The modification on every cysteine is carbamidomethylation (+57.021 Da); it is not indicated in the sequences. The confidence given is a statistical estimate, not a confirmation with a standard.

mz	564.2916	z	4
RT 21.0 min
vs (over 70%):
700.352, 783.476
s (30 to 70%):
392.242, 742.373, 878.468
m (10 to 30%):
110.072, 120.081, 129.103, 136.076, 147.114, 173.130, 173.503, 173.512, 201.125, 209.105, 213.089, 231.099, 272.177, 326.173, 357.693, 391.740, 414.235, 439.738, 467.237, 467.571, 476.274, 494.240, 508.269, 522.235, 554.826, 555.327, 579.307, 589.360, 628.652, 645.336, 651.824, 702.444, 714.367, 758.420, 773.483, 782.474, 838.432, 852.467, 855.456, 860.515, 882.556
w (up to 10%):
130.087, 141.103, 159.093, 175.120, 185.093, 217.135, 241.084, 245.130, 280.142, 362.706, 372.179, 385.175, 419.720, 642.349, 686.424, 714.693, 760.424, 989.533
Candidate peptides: {"LWAHAYLPSEAHPDIFTSAK": "90%"}
Chemical formula: C106H152N26O29 | Calculated monoisotopic mass: 2253.1219 Da | Error: +6.8 ppm | Explained intensity: 44% | Cleavages seen: 8 of 19 | Protein: Acetylornithine aminotransferase, mitochondrial (ARG8, P18544) | Protein positions: 257-276
Assigned peaks:
147.11  y1 +K
878.47  y8
439.74  y8++
651.82  y12++
700.35  y13++ +P
467.24  y13+++
838.43  y15++ +YL
628.65  y17+++ +HA
508.27  b4
579.31  b5 +A
742.37  b6 +Y
855.46  b7 +L
129.10  y1-H2O
130.09  y1-NH3
201.13  y2-NH3
272.18  a2
280.14  internal-AHA
326.17  internal-PDI
385.18  internal-PSEA
522.24  internal-PSEAH
110.07  immonium H
120.08  immonium F
136.08  immonium Y
159.09  immonium W
467.57  y13+++ iso1

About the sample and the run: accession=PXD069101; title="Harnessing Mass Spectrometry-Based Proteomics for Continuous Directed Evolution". The sample was obtained from Saccharomyces cerevisiae. Recorded for this sample: method: nano C18 LC, Orbitrap Fusion DDA, label-free. Digestion enzyme: trypsin. Fragmentation method: HCD.